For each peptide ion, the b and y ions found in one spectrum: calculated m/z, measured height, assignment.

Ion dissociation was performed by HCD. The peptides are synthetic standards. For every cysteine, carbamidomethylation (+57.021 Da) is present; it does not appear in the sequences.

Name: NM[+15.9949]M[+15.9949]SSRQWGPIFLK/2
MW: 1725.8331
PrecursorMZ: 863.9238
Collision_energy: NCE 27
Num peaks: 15
147.113 42 y1
260.197 52 y2
262.086 9 b2
407.265 76 y3
555.726 26 b9^2
604.253 39 b10^2
617.402 25 y5
660.795 61 b11^2
674.424 34 y6
734.329 100 b12^2
790.871 25 b13^2
1053.424 31 b8
1110.446 31 b9
1320.582 40 b11
1467.651 28 b12

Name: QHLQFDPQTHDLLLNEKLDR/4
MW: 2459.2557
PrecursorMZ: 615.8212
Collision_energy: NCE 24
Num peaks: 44
175.119 3 y1
266.125 6 b2
266.166 1 y4^2
290.146 1 y2
330.687 1 y5^2
379.209 5 b3
385.185 1 b6^2
387.709 2 y6^2
403.230 5 y3
433.711 1 b7^2
444.251 1 y7^2
455.921 3 y11^3
489.604 3 y12^3
497.741 1 b8^2
500.793 1 y8^2
507.267 1 b4
525.263 1 b13^3
531.325 2 y4
548.265 1 b9^2
557.335 2 y9^2
564.641 100 y14^3
602.983 5 y15^3
614.848 4 y10^2
652.006 7 y16^3
654.336 1 b5
660.367 2 y5
674.307 1 b11^2
683.378 6 y11^2
694.692 5 y17^3
724.380 1 b18^3
730.849 1 b12^2
732.387 10 y18^3
733.902 6 y12^2
769.363 9 b6
774.410 2 y6
778.073 1 y19^3
787.392 1 b13^2
797.931 1 y13^2
843.934 1 b14^2
846.457 3 y14^2
887.495 1 y7
903.971 1 y15^2
965.476 1 b16^2
977.505 3 y16^2

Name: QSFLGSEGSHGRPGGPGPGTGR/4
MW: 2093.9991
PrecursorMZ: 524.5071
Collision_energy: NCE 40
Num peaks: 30
175.119 87 y1
216.098 21 b2
244.135 21 y5^2
321.172 7 y7^2
333.188 8 y3
378.193 7 y9^2
390.210 15 y4
401.543 45 y13^3
426.720 14 y10^2
430.553 17 y14^3
449.561 25 y15^3
487.262 35 y5
492.575 15 y16^3
521.585 28 y17^3
533.272 100 b5
533.281 100 y12^2
540.593 64 y18^3
544.284 28 y6
578.287 31 y19^3
601.810 69 y13^2
641.337 15 y7
645.327 29 y14^2
656.321 18 y21^3
673.837 98 y15^2
698.358 10 y8
738.359 29 y16^2
755.379 14 y9
781.875 19 y17^2
810.385 74 y18^2
852.432 34 y10

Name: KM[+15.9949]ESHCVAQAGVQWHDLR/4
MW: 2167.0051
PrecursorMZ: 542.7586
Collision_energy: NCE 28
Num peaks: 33
175.119 18 y1
270.648 16 y4^2
288.203 55 y2
315.139 17 b5^2
363.688 11 y5^2
386.839 5 b10^3
395.155 78 b6^2
403.230 27 y3
427.717 10 y6^2
444.689 38 b7^2
477.251 4 y7^2
480.207 30 b8^2
505.762 30 y8^2
513.921 15 y13^3
540.289 51 y4
541.281 59 y9^2
544.237 27 b9^2
579.755 18 b10^2
588.618 4 y15^3
605.310 29 y10^2
608.266 50 b11^2
627.610 11 b16^3
629.271 21 b5
640.828 100 y11^2
657.800 19 b12^2
680.644 40 y17^3
690.363 31 y12^2
721.829 17 b13^2
726.368 65 y5
770.378 22 y13^2
854.427 28 y6
1010.517 11 y8
1081.554 12 y9

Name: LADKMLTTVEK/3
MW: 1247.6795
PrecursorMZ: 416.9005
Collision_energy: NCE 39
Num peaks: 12
147.113 100 y1
185.128 27 b2
276.155 83 y2
300.155 5 b3
375.224 50 y3
428.250 12 b4
475.273 13 y8^2
476.271 60 y4
559.291 41 b5
577.319 47 y5
690.403 46 y6
821.444 34 y7

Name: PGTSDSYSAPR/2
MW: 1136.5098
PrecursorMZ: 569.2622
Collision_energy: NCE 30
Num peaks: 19
155.081 54 b2
175.119 6 y1
256.129 37 b3
272.172 22 y2
297.156 4 y5^2
343.161 10 b4
343.209 12 y3
430.241 27 y4
458.188 36 b5
492.225 3 y9^2
545.220 4 b6
593.304 27 y5
680.336 75 y6
708.284 2 b7
795.363 47 y7
866.353 3 b9
882.395 65 y8
983.443 52 y9
1040.464 100 y10

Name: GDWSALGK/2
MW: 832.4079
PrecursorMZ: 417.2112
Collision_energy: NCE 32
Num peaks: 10
147.113 18 y1
173.056 22 b2
204.134 77 y2
317.218 46 y3
331.187 2 y6^2
359.135 2 b3
388.255 38 y4
446.167 1 b4
475.287 100 y5
661.367 33 y6

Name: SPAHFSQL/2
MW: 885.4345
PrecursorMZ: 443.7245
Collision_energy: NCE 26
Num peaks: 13
132.102 100 y1
185.092 20 b2
260.160 9 y2
270.632 15 b5^2
314.148 25 b6^2
378.177 36 b7^2
393.188 28 b4
400.208 14 y7^2
540.257 56 b5
627.289 59 b6
702.357 12 y6
755.347 98 b7
799.410 6 y7

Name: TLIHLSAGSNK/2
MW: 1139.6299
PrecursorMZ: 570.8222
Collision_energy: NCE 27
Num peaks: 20
147.113 11 y1
215.139 57 b2
261.156 6 y2
328.223 9 b3
348.188 2 y3
405.209 5 y4
407.214 87 y8^2
463.756 100 y9^2
465.282 30 b4
476.246 9 y5
520.298 11 y10^2
563.278 50 y6
578.366 20 b5
665.398 6 b6
676.362 54 y7
736.435 4 b7
793.457 4 b8
813.421 73 y8
880.489 5 b9
926.505 31 y9

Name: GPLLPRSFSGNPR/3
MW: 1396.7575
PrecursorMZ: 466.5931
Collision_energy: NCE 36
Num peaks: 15
155.081 48 b2
175.119 9 y1
268.166 17 b3
272.172 9 y2
381.250 1 b4
386.215 1 y3
443.236 5 y4
460.738 5 y8^2
509.265 100 y9^2
530.268 8 y5
565.807 66 y10^2
622.349 96 y11^2
670.875 2 y12^2
677.337 6 y6
764.369 25 y7

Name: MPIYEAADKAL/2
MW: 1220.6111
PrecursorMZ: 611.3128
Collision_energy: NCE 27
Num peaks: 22
132.102 10 y1
203.139 19 y2
229.101 17 b2
331.234 10 y3
342.185 54 b3
440.724 1 y8^2
446.261 7 y4
497.266 4 y9^2
505.248 13 b4
510.247 5 b9^2
517.298 11 y5
545.793 100 y10^2
588.335 24 y6
634.291 15 b5
705.328 10 b6
717.378 31 y7
776.365 9 b7
880.441 73 y8
891.392 23 b8
993.525 29 y9
1019.487 11 b9
1090.578 33 y10